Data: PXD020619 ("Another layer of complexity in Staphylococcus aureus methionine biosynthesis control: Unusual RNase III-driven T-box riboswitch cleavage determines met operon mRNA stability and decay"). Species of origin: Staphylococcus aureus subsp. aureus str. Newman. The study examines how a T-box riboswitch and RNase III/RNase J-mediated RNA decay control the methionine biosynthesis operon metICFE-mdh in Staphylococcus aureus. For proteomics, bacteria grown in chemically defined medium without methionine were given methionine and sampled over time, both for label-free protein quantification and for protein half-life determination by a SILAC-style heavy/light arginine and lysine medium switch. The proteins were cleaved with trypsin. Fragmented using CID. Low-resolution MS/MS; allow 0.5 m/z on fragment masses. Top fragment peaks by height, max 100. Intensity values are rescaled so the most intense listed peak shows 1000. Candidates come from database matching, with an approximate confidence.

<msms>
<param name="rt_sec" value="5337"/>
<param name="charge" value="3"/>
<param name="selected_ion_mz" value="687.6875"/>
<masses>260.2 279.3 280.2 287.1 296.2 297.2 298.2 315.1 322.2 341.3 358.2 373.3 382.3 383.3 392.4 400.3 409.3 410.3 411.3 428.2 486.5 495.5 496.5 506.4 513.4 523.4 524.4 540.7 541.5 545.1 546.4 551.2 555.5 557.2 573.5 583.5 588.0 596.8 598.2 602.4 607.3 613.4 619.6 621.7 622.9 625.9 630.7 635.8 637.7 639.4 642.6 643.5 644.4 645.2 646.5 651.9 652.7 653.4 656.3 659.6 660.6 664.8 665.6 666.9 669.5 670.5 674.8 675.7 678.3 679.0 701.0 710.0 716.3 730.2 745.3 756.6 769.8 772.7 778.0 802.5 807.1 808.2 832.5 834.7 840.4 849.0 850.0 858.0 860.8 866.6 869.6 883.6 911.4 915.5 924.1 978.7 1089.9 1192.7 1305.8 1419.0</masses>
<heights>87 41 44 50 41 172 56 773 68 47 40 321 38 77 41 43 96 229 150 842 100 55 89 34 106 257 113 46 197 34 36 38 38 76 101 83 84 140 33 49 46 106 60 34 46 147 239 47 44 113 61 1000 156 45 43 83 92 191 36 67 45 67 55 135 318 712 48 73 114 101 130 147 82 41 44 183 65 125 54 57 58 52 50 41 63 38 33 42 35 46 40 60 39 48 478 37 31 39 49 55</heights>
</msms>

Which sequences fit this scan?
1) TLDQDTFDKQLLPSTPNK (prob. 0.99)

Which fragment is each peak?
[(358.2, "y3 +PNK"), (546.4, "y5 +ST"), (643.5, "y6 +P"), (756.6, "y7 +L"), (869.6, "y8 +L"), (866.6, "y15^2"), (924.1, "y16^2 +D"), (573.5, "b5"), (1192.7, "b10"), (596.8, "b10^2"), (1305.8, "b11 +L"), (653.4, "b11^2"), (710.0, "b12^2 +L"), (656.3, "b6-H2O"), (588.0, "b10-H2O^2"), (701.0, "b12-H2O^2"), (644.4, "y6+i")]

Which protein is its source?
Probable quinol oxidase subunit 2 (qoxA, Q99V36), residues 234 to 251.